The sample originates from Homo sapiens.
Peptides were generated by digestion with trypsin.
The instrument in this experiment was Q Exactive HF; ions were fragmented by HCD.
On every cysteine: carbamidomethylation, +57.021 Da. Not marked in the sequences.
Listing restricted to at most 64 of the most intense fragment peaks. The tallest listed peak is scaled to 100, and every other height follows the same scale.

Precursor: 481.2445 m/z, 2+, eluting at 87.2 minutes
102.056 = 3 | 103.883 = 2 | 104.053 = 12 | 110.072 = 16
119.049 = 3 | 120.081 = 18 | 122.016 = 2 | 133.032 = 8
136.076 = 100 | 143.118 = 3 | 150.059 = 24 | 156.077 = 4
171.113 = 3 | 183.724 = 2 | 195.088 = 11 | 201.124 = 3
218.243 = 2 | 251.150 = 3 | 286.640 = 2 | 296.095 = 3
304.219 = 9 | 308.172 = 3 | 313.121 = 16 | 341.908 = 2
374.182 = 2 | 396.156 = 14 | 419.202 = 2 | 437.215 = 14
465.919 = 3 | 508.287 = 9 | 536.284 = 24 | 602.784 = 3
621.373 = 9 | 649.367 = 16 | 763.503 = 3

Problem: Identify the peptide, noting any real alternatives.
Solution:
* HGLEVIYM, very strong

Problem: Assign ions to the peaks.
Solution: 150.059 is y1; 313.121 is y2; 195.088 is b2; 308.172 is b3; 437.215 is b4; 536.284 is b5; 649.367 is b6; 419.202 is b4-H2O; 508.287 is a5; 621.373 is a6; 143.118 is GL-CO internal; 171.113 is GL internal; 102.056 is immonium E; 104.053 is immonium M; 110.072 is immonium H; 136.076 is immonium Y

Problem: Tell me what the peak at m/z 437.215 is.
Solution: m/z 437.215 is labelled b4, which refers to the first 4 residues (HGLE), charge 1+.

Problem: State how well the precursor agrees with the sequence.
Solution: That is an error of +0.6 ppm, since the calculated m/z is 481.2442.

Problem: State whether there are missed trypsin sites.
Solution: No.